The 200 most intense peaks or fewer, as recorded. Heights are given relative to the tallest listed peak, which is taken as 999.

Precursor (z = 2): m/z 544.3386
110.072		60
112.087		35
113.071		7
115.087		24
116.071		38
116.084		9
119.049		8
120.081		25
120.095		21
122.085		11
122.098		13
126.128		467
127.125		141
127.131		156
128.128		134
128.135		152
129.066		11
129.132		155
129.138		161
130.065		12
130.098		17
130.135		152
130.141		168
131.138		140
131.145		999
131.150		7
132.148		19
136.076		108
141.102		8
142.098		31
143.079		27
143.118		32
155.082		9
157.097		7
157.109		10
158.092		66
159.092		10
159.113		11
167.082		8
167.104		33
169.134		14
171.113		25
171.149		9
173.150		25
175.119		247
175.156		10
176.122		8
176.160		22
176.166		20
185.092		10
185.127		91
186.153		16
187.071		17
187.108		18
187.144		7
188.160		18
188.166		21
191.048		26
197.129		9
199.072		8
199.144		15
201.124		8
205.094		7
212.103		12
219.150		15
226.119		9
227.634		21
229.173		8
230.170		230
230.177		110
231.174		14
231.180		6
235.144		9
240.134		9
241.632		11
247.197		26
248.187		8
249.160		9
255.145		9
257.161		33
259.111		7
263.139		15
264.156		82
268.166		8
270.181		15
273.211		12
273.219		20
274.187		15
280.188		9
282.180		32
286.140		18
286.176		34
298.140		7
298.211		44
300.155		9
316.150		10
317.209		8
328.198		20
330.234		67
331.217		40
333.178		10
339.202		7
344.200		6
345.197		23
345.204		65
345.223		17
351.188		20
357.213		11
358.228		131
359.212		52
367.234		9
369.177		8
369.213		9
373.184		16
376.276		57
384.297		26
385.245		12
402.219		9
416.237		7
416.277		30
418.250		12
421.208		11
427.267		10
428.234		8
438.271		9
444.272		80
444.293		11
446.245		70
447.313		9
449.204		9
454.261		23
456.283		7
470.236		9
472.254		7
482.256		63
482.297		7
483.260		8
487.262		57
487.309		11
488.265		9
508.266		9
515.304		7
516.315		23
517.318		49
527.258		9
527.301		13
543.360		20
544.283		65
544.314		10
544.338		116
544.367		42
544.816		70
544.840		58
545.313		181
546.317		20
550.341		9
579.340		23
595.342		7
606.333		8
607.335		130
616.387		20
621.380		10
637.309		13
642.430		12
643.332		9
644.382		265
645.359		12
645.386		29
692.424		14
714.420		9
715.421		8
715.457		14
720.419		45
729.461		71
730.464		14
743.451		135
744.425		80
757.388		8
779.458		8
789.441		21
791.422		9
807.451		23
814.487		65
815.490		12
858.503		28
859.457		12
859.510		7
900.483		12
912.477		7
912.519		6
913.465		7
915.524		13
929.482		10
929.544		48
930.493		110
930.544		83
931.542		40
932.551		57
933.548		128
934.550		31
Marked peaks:
R-NH3 immonium: 112.087
reporter: 126.128
reporter: 127.125
reporter: 127.131
reporter: 128.128
reporter: 128.135
reporter: 129.132
reporter: 129.138
reporter: 130.135
reporter: 130.141
reporter: 131.138
reporter: 131.145
reporter: 131.150
reporter iso1: 132.148
y1-H2O: 157.109
y1-NH3: 158.092
y1: 175.119
y1 iso1: 176.122
tag ion: 230.170
tag ion iso1: 231.174
y2-NH3: 257.161
internal SVV-H2O: 268.166
internal VVA: 270.181
y2: 274.187
internal SVV: 286.176
internal VVV: 298.211
y3-NH3: 328.198
a1: 331.217
y3: 345.223
b1: 359.212
internal SVVV: 385.245
a2: 418.250
y4-NH3: 427.267
b2-H2O: 428.234
y4: 444.293
b2: 446.245
a3: 517.318
b3-H2O: 527.301
p^2: 544.338
p^2 iso1: 544.840
a4: 616.387
y6: 642.430
b4: 644.382
b4 iso1: 645.386
a5: 715.457
y7: 729.461
y7 iso1: 730.464
b5: 743.451
b6: 814.487
b6 iso1: 815.490
Proposed peptide: [+229.1629]-ESVVVAVR
Chance of being right: 0.99
Chemical formula: C45[13C]4H87N12[15N]O14; Explained intensity: 56%; Bond coverage: 6 of 7; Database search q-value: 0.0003; From protein: Diacylglycerol lipase-beta (DAGLB, Q8NCG7); Observed mass: 1086.663 Da

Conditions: The sample under study is from Homo sapiens. Human cells were infected with SARS-CoV-2 and their proteome and translatome were profiled at 2, 6, 10 and 24 hours after infection. Samples were multiplexed with TMT labelling, with a bridge channel of control sample, and the pooled multiplex was fractionated by high-pH reversed-phase chromatography. Sample conditions: run type: fraction series; material: cells; fraction: 3. Cleaved with trypsin. Instrument: Q Exactive HF; fragmentation: HCD.